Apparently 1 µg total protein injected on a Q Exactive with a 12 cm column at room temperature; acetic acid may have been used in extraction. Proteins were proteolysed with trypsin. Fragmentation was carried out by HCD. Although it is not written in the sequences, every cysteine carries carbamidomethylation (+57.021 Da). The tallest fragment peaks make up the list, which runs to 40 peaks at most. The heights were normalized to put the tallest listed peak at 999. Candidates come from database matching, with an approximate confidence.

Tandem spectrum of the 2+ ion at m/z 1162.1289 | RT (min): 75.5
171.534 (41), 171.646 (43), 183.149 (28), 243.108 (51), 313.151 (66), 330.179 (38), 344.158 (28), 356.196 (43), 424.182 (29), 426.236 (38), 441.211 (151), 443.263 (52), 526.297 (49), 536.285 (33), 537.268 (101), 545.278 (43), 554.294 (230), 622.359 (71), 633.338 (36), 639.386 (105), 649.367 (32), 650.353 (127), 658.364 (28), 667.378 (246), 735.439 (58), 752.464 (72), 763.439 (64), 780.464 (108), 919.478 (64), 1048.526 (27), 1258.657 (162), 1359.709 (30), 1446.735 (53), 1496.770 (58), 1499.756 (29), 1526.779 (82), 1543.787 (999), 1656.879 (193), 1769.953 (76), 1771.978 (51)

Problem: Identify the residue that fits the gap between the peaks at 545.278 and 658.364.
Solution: Taking the difference yields 113.086, in agreement with leucine or isoleucine (L/I), residue mass 113.084.

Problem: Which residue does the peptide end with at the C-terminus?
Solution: It is arginine (R).

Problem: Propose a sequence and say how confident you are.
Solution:
#1 LPTNQLLPSTPIENFLNQQR: confident, 99%

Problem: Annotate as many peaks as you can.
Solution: a2 (183.149); internal-NQ (243.108); internal-PTN (313.151); internal-TNQ (344.158); internal-NQL (356.196); b4 (426.236); internal-PTNQ (441.211); a5 (526.297); b5-H2O (536.285); b5-NH3 (537.268); y4 (545.278); b5 (554.294); a6 (639.386); b6-H2O (649.367); b6-NH3 (650.353); y5 (658.364); b6 (667.378); a7 (752.464); b7-NH3 (763.439); b7 (780.464); y7 (919.478); y8 (1048.526); y10 (1258.657); y11 (1359.709); y12 (1446.735); y13 (1543.787); y14 (1656.879); y15 (1769.953)

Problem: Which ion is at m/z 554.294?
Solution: The peak at m/z 554.294 comes from b5, that is, the first 5 residues (LPTNQ), charge 1+.

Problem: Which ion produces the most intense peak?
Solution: What appears at m/z 1543.787 is y13, namely the last 13 residues (PSTPIENFLNQQR), charge 1+.